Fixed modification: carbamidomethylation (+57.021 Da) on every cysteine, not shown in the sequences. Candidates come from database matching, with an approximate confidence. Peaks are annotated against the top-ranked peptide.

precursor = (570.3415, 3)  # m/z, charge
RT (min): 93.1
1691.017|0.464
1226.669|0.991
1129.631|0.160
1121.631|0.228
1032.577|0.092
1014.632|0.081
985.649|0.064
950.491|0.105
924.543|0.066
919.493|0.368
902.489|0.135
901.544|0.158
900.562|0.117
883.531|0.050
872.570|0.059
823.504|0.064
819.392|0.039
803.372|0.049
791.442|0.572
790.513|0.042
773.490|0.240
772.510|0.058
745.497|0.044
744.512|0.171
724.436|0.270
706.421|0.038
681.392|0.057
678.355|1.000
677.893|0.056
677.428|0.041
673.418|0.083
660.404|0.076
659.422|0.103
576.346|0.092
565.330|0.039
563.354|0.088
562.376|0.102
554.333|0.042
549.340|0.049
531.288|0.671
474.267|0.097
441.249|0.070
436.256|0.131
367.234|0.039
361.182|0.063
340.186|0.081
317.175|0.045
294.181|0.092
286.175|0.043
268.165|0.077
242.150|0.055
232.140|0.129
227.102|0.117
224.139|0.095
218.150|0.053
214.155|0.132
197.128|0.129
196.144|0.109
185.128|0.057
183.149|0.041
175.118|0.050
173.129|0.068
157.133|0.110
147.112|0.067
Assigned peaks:
* 678.355 = y6
* 1226.669 = y11
* 531.288 = y5
* 791.442 = y7
* 919.493 = y8
* 773.490 = b7-NH3
* 1129.631 = y10
* 901.544 = b8-NH3
* 214.155 = a2
* 436.256 = int. PPIQ
* 232.140 = y2
* 900.562 = b8-H2O
* 659.422 = b6-H2O
* 562.376 = b5-H2O
* 474.267 = y4
* 224.139 = b2-H2O
* 1032.577 = y9
* 563.354 = b5-NH3
* 1014.632 = b9-NH3
* 660.404 = b6-NH3
* 361.182 = y3
* 772.510 = b7-H2O
* 677.893 = y12^2+
* 242.150 = b2
* 175.118 = y1
* 549.340 = int. PPIQI
* 790.513 = b7
* 677.428 = b6
Best match: QLIKPPIQIFGLEGR (0.99)
Calculated monoisotopic mass: 1708.0036 Da
Explained intensity: 63%
Bonds covered: 13 of 14
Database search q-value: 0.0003
Termini: one end was not made by the enzyme
Order not fixed by the main ion series: Q1-L2

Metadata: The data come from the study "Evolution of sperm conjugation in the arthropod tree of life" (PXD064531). Sample conditions: organism: Cuerna striata; material: spermatostyles (pooled from several males); extract: SDS-PAGE gel slice, in-gel tryptic digest; fraction: gel slice 4. Digestion: trypsin. Note that the instrument was Orbitrap Fusion Lumos.